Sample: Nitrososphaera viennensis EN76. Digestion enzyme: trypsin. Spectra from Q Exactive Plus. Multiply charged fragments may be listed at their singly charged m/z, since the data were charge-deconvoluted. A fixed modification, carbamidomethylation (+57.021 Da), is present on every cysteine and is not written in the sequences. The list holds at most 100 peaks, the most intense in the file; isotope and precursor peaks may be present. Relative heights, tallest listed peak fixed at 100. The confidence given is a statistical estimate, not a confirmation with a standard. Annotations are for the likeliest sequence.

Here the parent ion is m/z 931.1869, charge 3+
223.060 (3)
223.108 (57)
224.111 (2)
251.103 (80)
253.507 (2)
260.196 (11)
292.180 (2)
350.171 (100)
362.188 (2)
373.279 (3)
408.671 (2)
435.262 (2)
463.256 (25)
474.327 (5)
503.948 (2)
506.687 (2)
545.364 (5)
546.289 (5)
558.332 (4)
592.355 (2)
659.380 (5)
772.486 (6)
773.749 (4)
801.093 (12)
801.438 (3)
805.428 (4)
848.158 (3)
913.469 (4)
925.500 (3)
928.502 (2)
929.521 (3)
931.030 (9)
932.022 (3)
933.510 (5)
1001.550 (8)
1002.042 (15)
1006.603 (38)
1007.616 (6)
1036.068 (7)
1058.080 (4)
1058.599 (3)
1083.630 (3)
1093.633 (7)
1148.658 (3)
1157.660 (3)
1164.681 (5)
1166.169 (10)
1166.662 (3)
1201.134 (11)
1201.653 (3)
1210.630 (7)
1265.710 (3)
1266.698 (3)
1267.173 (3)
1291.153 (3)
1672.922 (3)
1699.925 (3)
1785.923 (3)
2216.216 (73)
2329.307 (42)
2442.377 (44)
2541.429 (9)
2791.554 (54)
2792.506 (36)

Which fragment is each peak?
260.196,y2 +IK
373.279,y3 +I
474.327,y4 +T
545.364,y5 +A
772.486,y7 +NL
1006.603,y9 +PH
1093.633,y10 +S
1164.681,y11 +A
1265.710,y12 +T
805.428,y15++ +ENT
1001.550,y18++ +HRV
1058.080,y19++ +I
2216.216,y20 +T
2329.307,y21 +L
2442.377,y22 +L
2541.429,y23 +V
251.103,b2 +SY
350.171,b3 +V
463.256,b4 +L
1083.630,b9
1785.923,b16
1266.698,b23++
558.332,b5-H2O
659.380,b6-H2O
1201.134,b22-H2O++
223.108,a2
435.262,a4
925.500,precursor-NH3+++
2791.554,precursor
224.111,a2 13C
1002.042,y18++ 13C

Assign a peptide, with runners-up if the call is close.
SYVLLTIHRVENTTASPHNLATIIK 99%

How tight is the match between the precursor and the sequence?
Error -0.1 ppm vs. calculated m/z 931.1870.